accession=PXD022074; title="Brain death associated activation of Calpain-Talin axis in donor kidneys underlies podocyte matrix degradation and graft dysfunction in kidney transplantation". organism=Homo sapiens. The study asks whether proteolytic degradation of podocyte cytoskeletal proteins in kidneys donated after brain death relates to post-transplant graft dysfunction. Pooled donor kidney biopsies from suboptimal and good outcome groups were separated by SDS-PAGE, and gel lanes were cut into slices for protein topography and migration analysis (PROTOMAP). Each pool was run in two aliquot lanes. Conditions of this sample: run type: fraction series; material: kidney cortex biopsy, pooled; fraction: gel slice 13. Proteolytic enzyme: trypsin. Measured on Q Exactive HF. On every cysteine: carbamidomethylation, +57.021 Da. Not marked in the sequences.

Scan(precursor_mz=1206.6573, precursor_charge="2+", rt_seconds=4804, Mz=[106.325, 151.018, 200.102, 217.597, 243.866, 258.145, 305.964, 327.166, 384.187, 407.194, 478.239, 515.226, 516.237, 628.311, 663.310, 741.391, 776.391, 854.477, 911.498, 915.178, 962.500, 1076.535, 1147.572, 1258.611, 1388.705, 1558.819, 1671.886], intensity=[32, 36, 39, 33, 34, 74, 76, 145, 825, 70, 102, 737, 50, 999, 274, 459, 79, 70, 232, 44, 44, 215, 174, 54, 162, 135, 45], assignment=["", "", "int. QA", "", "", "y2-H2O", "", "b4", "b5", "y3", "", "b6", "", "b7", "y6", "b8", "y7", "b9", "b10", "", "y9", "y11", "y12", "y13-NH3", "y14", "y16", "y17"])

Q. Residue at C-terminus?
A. It is lysine (K).

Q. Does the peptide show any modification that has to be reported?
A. Yes, as follows: acetylation on the N-terminus.

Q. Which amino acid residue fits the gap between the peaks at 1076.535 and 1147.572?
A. Spacing 71.037 -> alanine (A), residue mass 71.037.

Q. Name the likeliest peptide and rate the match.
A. [Acetyl]-AAAAGMLLLGLLQAGGSVLGQAMEK, firm, 99%

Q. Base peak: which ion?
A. It is b7 at m/z 628.311: the first 7 residues (AAAAGML), charge 1+.

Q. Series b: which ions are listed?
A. b4, b5, b6, b7, b8, b9 and b10.

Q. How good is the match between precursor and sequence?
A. With a calculated m/z of 1206.6531, the error comes to +3.5 ppm.

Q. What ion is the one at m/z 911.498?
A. That's b10 at m/z 911.498, in other words the first 10 residues (AAAAGMLLLG), charge 1+.